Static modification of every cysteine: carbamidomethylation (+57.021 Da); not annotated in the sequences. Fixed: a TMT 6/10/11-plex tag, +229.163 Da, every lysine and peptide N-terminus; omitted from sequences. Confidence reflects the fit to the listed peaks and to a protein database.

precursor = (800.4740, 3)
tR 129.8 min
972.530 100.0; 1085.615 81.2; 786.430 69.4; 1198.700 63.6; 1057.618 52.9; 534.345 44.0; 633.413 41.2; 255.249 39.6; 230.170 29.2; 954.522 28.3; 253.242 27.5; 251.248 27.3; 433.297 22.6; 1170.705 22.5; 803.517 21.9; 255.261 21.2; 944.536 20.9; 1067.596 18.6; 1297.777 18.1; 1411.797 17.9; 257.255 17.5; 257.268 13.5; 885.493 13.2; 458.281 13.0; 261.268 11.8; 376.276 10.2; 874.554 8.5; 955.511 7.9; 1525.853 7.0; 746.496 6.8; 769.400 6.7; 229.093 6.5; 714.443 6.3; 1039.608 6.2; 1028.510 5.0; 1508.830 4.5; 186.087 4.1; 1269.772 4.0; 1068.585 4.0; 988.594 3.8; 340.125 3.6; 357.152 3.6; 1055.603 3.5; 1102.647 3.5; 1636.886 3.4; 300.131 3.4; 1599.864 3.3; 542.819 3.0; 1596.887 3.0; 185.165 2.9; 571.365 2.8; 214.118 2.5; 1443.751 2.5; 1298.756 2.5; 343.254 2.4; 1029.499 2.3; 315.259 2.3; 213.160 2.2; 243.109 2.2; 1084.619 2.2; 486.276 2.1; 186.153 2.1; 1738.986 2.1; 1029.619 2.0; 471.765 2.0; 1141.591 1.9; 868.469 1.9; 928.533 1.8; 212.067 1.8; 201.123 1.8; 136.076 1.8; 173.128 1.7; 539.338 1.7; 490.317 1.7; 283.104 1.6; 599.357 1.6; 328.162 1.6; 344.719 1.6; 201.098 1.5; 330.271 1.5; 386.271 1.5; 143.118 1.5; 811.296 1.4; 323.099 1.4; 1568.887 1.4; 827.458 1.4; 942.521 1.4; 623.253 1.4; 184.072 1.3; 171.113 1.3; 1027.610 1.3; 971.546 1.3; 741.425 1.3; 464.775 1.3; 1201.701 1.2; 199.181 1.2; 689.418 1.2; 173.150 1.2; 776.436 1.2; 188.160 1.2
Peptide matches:
- REVGDVSILVNNAGIVTGK - 0.99
PTMs: only the fixed ones
Elemental formula: C99[13C]8H185N27[15N]2O32
Mass error: +2.2 ppm
Explained intensity: 74%
Backbone bonds with an ion: 15 of 18
Taxon: Cyprinodon variegatus
Neutral mass: 2398.400 Da
Order not fixed by the main ion series: E2-D5
Assignments: y1 at 376.276, y2 at 433.297, y3 at 534.345, y4 at 633.413, y5 at 746.496, y6 at 803.517, y7 at 874.554, y8 at 988.594, y9 at 1102.647, y10 at 1201.701, y12^2 at 714.443, b1 at 386.271, b5 at 786.430, b6 at 885.493, b7 at 972.530, b8 at 1085.615, b9 at 1198.700, b10 at 1297.777, b12 at 1525.853, b13 at 1596.887, b14^2 at 827.458, y9-H2O^2 at 542.819, b5-NH3 at 769.400, b6-NH3 at 868.469, b7-H2O at 954.522, b7-NH3 at 955.511, b8-H2O at 1067.596, b8-NH3 at 1068.585, b12-NH3 at 1508.830, b14-NH3 at 1636.886, a7 at 944.536, a8 at 1057.618, a9 at 1170.705, a10 at 1269.772, a13 at 1568.887, internal-GI-CO at 143.118, internal-GI at 171.113, internal-SI-CO at 173.128, internal-LV-CO at 185.165, internal-NA at 186.087, internal-NN-CO at 201.098, internal-SI at 201.123, internal-LV at 213.160, internal-VN at 214.118, internal-NN at 229.093, internal-NAG at 243.109, internal-NNA at 300.131, internal-VNN at 328.162, internal-NNAG at 357.152, intact tag at 230.170

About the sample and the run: Organism: Cyprinodon variegatus. Recorded for this sample: run type: fraction series; material: liver; sex: male; TMT mix: 5 ethinyl estradiol 100 ng/L pools and 5 solvent control (DMSO) pools; time: 7 days exposure. Proteolytic enzyme: trypsin. Mass spectrometer: LTQ Orbitrap Elite.